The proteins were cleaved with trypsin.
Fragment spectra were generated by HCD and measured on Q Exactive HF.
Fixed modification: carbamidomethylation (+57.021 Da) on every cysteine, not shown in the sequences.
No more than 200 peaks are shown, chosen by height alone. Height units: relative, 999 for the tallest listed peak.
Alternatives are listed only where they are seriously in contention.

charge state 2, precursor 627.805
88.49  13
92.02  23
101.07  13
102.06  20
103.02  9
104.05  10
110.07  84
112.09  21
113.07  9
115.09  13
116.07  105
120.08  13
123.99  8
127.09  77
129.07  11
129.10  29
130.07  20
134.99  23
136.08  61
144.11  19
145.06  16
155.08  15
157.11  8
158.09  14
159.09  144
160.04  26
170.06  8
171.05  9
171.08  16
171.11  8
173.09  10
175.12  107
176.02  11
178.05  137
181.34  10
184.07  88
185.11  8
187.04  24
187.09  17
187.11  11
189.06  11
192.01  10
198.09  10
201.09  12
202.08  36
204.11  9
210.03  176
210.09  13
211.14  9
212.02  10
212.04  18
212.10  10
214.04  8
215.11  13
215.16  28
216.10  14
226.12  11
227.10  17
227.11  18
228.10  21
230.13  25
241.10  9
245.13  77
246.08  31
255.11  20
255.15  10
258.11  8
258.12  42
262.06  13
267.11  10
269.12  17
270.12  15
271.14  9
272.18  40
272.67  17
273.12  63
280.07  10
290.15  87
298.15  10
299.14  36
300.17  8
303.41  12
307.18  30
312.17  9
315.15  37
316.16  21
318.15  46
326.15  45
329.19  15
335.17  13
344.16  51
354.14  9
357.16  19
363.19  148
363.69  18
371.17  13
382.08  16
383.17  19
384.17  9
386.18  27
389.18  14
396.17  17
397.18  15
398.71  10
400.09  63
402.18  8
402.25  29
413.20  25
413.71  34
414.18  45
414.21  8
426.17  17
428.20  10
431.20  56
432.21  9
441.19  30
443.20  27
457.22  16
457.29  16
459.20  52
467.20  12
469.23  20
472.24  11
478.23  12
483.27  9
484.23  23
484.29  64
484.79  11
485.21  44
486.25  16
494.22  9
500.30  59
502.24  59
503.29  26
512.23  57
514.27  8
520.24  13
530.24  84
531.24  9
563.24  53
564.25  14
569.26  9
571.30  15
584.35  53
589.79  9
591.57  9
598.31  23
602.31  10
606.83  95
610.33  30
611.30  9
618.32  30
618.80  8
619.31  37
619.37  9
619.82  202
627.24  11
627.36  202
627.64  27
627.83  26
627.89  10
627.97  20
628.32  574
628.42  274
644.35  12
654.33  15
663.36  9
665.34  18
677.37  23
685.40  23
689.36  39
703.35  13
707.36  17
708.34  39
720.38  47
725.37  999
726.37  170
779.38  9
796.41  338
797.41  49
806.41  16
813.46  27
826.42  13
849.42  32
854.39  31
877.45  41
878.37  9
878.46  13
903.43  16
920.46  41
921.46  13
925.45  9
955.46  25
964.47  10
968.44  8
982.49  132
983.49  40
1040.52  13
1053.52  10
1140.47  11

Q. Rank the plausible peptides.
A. GSGAWAPGGGQGPR - confident

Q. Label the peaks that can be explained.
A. 175.12 = y1, 272.18 = y2, 329.19 = y3, 514.27 = y5, 571.30 = y6, 725.37 = y8, 363.19 = y8++, 796.41 = y9, 398.71 = y9++, 982.49 = y10, 1053.52 = y11, 145.06 = b2, 202.08 = b3, 273.12 = b4, 459.20 = b5, 530.24 = b6, 157.11 = y1-H2O, 158.09 = y1-NH3, 255.15 = y2-NH3, 312.17 = y3-NH3, 611.30 = y7-NH3, 708.34 = y8-NH3, 779.38 = y9-NH3, 184.07 = b3-H2O, 255.11 = b4-H2O, 441.19 = b5-H2O, 512.23 = b6-H2O, 245.13 = a4, 431.20 = a5, 502.24 = a6, 618.80 = precursor-H2O++, 127.09 = int. PG-CO, 129.07 = int. GA, 155.08 = int. PG, 198.09 = int. SGA-H2O, 212.10 = int. PGG, 216.10 = int. SGA, 226.12 = int. APG, 230.13 = int. AW-CO, 258.12 = int. AW, 269.12 = int. PGGG, 315.15 = int. GAW, 386.18 = int. GAWA, 397.18 = int. PGGGQ, 402.18 = int. SGAW, 101.07 = immonium Q, 112.09 = immonium R-NH3, 159.09 = immonium W, 363.69 = y8++ isotope, 432.21 = a5 isotope, 531.24 = b6 isotope, 726.37 = y8 isotope, 797.41 = y9 isotope, 983.49 = y10 isotope

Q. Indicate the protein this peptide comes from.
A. Carbamoyl phosphate synthase small chain (carA, A0A0S4KWV9), residues 171 to 184.

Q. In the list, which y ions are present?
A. y1, y2, y3, y5, y6, y8, y9, y10 and y11.

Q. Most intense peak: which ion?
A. It is y8 at m/z 725.37: the last 8 residues (PGGGQGPR), charge 1+.

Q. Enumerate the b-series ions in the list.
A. b2, b3, b4, b5 and b6.